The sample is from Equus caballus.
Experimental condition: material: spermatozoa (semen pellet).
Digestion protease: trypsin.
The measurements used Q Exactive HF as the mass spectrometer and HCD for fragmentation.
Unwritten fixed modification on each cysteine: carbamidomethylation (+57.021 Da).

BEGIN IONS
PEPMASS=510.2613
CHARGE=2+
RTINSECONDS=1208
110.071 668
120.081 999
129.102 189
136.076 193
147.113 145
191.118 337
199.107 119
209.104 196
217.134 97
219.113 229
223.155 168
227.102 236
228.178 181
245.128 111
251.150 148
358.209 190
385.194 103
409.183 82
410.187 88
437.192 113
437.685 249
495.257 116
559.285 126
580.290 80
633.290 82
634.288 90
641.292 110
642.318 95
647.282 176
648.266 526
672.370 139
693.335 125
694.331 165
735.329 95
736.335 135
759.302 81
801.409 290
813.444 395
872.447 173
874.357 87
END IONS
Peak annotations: imm F 120.081 | a2 191.118 | y7 801.409 | b2 219.113 | y3 358.209 | y1-H2O 129.102 | y8 872.447 | y1 147.113 | y6 672.370 | y5 559.285
Sequences that fit:
1. FAELNSPNK	99%
Chemical formula: C45H70N12O15; Explained intensity: 36%; Bond coverage: 6 of 8; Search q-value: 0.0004; Observed mass: 1018.508 Da; Order not shown by the fragments: N5-S6, P7-N8